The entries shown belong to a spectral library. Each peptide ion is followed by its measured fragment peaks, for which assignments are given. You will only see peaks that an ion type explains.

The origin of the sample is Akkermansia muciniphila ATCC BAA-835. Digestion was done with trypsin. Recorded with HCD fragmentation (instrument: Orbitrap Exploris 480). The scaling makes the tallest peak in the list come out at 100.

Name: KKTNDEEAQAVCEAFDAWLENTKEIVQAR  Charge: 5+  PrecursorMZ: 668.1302
102.055/16 = imm. E
120.081/95 = imm. F
129.102/56 = b2(2+)
159.092/46 = imm. W
215.140/13 = LE-CO internal
233.060/13 = CE internal
243.135/12 = LE internal
263.103/10 = FD internal
304.096/9 = CEA internal
374.215/13 = y3
473.282/15 = y4
522.752/15 = b9(2+)
529.803/14 = y9(2+)
549.758/11 = b10-NH3(2+)
558.270/46 = b10(2+)
585.318/12 = y10-H2O(2+)
594.322/45 = y10(2+)
607.803/21 = b11(2+)
650.866/100 = y11(2+)
659.311/35 = b12(2+)
715.417/23 = y6
723.831/33 = b13(2+)
735.388/10 = y12-NH3(2+)
743.905/75 = y12(2+)
759.345/60 = b14(2+)
779.426/53 = y13(2+)
828.425/11 = y14-NH3(2+)
836.936/56 = y14(2+)
843.496/15 = y7
910.469/24 = y15(2+)
925.908/9 = b17(2+)
944.550/10 = y8
945.987/9 = y16(2+)
1058.595/13 = y9
1062.015/13 = y18(2+)
1187.644/15 = y10
1300.712/10 = y11
Confidence: 0.99

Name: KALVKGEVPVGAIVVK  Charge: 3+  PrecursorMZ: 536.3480
129.102/92 = y1-H2O
130.086/11 = y1-NH3
147.113/22 = y1
169.134/29 = VP-CO internal
183.113/8 = b2-NH3
197.128/14 = VP internal
242.152/7 = GAI internal
246.181/12 = y2
313.224/8 = b3
325.187/10 = PVGA internal
341.218/10 = VGAI internal
345.250/10 = y3
363.728/8 = b7(2+)
391.761/75 = y8(2+)
413.262/9 = b8(2+)
414.235/15 = VKGE internal
438.272/16 = PVGAI internal
461.790/14 = b9(2+)
575.355/19 = b12(2+)
586.394/64 = y6
598.374/18 = y12(2+)
631.899/7 = b13(2+)
685.463/34 = y7
726.453/21 = b7
739.968/13 = y15(2+)
782.515/100 = y8
797.524/8 = a8
825.523/30 = b8
1067.645/9 = y11
Confidence: 0.99

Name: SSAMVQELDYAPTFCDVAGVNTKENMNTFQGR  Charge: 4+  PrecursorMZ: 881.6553
120.081/33 = imm. F
136.076/58 = imm. Y
175.119/13 = y1
228.098/18 = b3-H2O
246.109/20 = b3
377.149/20 = b4
476.217/17 = b5
507.267/11 = y4
564.213/26 = PTFCD internal
720.333/17 = y12(2+)
722.360/15 = y6
733.314/11 = b7
777.039/15 = y21(3+)
798.383/38 = y14(2+)
798.886/43 = y14(2+) M+1
825.399/13 = y15-NH3(2+)
833.903/43 = y15(2+)
834.405/59 = y15(2+) M+1
883.440/25 = y16(2+)
961.438/25 = b9
967.448/14 = y8
992.460/25 = y18(2+)
992.960/41 = y18(2+) M+1
1065.999/19 = y19(2+)
1066.493/43 = y19(2+) M+1
1096.488/20 = y9
1116.530/12 = y20(2+)
1124.505/12 = b10
1156.542/33 = y21-NH3(2+)
1165.047/45 = y21(2+)
1165.542/100 = y21(2+) M+1
1195.532/12 = b11
1196.545/12 = b11 M+1
Confidence: 0.99

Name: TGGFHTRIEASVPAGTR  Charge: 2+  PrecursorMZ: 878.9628
175.119/16 = y1
484.252/18 = y5-NH3
500.226/4 = b5
501.277/12 = y5
600.352/4 = y6
619.818/4 = b12-H2O(2+)
697.886/4 = y13(2+)
757.369/6 = b7
758.419/18 = y8
828.440/4 = y16(2+)
869.957/36 = precursor-H2O(2+)
870.449/100 = b8
887.464/6 = y9
999.499/18 = b9
1000.528/10 = y10
1070.550/4 = b10
1157.581/5 = b11
1240.671/5 = y12-NH3
1256.634/23 = b12
1582.821/4 = b16
Confidence: 0.99

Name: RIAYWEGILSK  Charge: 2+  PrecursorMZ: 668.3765
102.055/6 = imm. E
129.102/54 = y1-H2O
130.086/17 = y1-NH3
136.076/3 = imm. Y
143.117/6 = GI-CO internal
147.113/33 = y1
157.134/11 = IA-CO internal
171.113/5 = GI internal
173.129/5 = LS-CO internal
185.129/4 = IA internal
187.071/4 = EG internal
201.125/6 = LS internal
216.134/19 = y2-H2O
234.145/81 = y2
329.219/4 = y3-H2O
341.231/3 = b3
347.229/38 = y3
410.209/7 = b6(2+)
438.722/18 = b7(2+)
495.266/5 = b8(2+)
504.292/11 = b4
517.333/13 = y5
595.319/3 = b10(2+)
646.380/4 = y6
659.370/25 = precursor-H2O(2+)
662.374/4 = a5
690.368/15 = b5
791.417/6 = a6
819.414/26 = b6
832.457/6 = y7
848.438/4 = a7
859.416/5 = b7-NH3
876.436/95 = b7
961.525/48 = a8
972.493/6 = b8-NH3
989.521/100 = b8
1074.610/45 = a9
1085.583/3 = b9-NH3
1102.604/63 = b9
1161.634/9 = y10-H2O
1171.631/4 = b10-H2O
1189.637/26 = b10
Confidence: 0.99